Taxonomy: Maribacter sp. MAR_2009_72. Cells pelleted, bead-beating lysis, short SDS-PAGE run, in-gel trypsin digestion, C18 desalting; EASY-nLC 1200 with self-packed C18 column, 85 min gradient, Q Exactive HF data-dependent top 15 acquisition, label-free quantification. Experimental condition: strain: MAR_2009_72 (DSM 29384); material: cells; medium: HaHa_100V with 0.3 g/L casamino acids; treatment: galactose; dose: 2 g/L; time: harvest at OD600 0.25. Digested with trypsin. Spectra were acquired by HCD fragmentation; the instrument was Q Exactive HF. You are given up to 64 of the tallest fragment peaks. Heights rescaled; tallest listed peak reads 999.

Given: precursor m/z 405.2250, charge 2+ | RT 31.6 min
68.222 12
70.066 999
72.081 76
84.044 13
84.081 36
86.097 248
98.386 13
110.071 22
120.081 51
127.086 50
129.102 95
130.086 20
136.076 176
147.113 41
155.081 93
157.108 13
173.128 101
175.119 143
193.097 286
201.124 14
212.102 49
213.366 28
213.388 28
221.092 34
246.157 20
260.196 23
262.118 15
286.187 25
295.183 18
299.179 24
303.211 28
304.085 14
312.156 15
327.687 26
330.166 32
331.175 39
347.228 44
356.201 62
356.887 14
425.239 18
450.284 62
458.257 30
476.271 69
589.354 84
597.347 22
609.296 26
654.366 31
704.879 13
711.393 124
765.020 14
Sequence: GYIESIK
Chance of being right: 99%
Other possibilities: n/a
Mods: none
Theoretical neutral mass: 808.4331 Da
Precursor mass error: +2.9 ppm
Residues the ladder does not order: G1-Y2
Fragment matches: imm. E-H2O at 84.044, imm. K-NH3 at 84.081, imm. L/I at 86.097, y1-H2O at 129.102, y1-NH3 at 130.086, imm. Y at 136.076, y1 at 147.113, a2 at 193.097, b2 at 221.092, y2 at 260.196, y5²⁺ at 295.183, int IES-H2O at 312.156, int IES at 330.166, y3 at 347.228, y4-H2O at 458.257, y4 at 476.271, y5 at 589.354